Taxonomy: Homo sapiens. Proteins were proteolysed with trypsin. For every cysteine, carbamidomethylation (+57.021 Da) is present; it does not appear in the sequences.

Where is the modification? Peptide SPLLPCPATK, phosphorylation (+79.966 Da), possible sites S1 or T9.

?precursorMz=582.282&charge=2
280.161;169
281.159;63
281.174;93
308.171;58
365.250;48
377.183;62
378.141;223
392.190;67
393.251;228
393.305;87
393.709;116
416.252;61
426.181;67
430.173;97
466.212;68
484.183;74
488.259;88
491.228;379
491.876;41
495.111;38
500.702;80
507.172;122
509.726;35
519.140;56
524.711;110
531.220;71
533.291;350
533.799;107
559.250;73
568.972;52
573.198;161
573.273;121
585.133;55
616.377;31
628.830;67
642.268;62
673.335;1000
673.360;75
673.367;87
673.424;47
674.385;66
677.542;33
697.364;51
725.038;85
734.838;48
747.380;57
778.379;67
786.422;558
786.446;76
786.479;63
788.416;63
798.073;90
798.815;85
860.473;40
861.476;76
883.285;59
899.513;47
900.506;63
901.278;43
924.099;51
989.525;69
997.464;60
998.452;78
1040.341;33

When tested against b4 at 491.228, y6 at 673.335 and y7 at 786.422, the placement at S1 holds and the placement at T9 does not. The modification is placed on S1, which gives S[+79.9663]PLLPCPATK.

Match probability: 99%
Annotated peaks: 673.335 = y6; 786.422 = y7; 491.228 = b4; 533.291 = precursor-H3PO4²⁺; 393.251 = b4-H3PO4; 378.141 = b3; 573.273 = precursor-H2O²⁺; 393.709 = y7²⁺; 559.250 = y5-NH3; 426.181 = PCPA internal; 416.252 = y4; 747.380 = b7-H3PO4; 899.513 = y8